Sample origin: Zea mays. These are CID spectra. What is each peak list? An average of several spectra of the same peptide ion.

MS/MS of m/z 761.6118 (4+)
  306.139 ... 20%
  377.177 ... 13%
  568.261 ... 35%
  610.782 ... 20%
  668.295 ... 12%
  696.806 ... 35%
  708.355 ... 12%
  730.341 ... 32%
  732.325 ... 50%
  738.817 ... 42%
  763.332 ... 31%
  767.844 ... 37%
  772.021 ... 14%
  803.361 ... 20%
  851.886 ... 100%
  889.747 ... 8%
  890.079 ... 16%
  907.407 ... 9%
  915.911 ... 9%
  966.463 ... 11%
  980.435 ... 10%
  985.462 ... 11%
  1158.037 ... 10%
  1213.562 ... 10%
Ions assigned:
- 610.782: y11^2+
- 668.295: y12^2+
- 696.806: y13^2+
- 732.325: y14^2+
- 767.844: y15^2+
- 803.361: y16^2+
- 851.886: y17^2+
- 568.261: y17^3+
- 915.911: y18^2+
- 980.435: y19^2+
- 772.021: y23^3+
- 889.747: y26^3+
- 306.139: b3
- 377.177: b4
- 730.341: b7
- 985.462: b10
- 1213.562: b12
- 907.407: y18-NH3^2+
- 890.079: y26^3+ isotope
Putative peptide: SAFAPQQPSAVEQPAAAGN(+0.98)GGDEHEARPPR
Probability: 0.90
Explained intensity: 81%
Bond coverage: 13 of 29
Order not shown by the fragments: S1-F3, P5-Q7, P8-A10, G20-R30